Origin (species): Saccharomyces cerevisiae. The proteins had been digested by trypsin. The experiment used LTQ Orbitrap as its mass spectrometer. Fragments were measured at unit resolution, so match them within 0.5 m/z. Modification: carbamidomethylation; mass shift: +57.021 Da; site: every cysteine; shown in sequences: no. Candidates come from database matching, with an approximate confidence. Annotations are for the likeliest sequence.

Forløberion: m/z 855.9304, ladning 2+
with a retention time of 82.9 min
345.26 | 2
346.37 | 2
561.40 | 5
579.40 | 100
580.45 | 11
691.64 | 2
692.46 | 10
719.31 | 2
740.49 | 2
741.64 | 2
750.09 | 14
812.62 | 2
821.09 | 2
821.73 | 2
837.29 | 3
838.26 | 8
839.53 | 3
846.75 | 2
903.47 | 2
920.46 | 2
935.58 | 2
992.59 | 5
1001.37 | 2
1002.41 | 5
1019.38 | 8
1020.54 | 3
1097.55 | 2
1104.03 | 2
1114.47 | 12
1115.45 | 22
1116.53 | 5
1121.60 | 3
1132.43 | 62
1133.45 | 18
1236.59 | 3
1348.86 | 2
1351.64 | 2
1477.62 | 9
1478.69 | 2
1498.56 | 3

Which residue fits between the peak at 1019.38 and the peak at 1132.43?
Delta = 113.05; match: leucine or isoleucine (L/I) (residue mass 113.08).

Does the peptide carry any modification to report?
Yes, the peptide bears a heavy SILAC label on K15.

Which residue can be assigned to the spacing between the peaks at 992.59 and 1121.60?
That is a gap of 129.01, so it matches glutamate (E) (residue mass 129.04).

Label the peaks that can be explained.
579.40 is y5, 692.46 is y6 +I, 935.58 is y8 +NE, 992.59 is y9 +G, 1121.60 is y10 +E, 1236.59 is y11 +D, 1498.56 is y13 +FD, 750.09 is y13++, 719.31 is b6, 1019.38 is b9 +GNE, 1132.43 is b10 +I, 1001.37 is b9-H2O, 1002.41 is b9-NH3, 1114.47 is b10-H2O, 1115.45 is b10-NH3, 580.45 is y5 iso1, 1020.54 is b9 iso1, 1116.53 is b10-NH3 iso1, 1133.45 is b10 iso1

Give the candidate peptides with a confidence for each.
VIFDDEGNEIPLESK(+6)
Posterior probability: 99%